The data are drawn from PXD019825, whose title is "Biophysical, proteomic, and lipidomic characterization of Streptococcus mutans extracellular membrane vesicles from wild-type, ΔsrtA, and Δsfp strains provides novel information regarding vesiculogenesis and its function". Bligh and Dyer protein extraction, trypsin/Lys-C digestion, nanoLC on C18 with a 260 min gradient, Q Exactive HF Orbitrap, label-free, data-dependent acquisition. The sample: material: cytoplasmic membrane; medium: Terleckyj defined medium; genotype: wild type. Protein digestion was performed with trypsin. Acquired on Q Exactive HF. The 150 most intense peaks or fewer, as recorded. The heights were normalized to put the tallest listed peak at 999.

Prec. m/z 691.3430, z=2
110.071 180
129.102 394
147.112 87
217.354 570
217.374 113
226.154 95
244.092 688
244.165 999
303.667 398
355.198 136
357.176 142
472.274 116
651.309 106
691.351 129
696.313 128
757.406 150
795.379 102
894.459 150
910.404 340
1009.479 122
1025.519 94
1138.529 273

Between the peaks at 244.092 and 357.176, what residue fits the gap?
Delta = 113.084; match: leucine or isoleucine (L/I) (residue mass 113.084).

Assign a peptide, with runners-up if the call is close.
DQLMHAVDVEPK
Certainty: 0.99

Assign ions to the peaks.
y1 at 147.112, y2 at 244.165, y4 at 472.274, y7 at 757.406, y8 at 894.459, b2 at 244.092, b3 at 357.176, b6 at 696.313, b7 at 795.379, b8 at 910.404, b9 at 1009.479, y1-H2O at 129.102, y2-H2O at 226.154, y3-H2O at 355.198, imm(H) at 110.071

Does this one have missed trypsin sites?
No missed sites.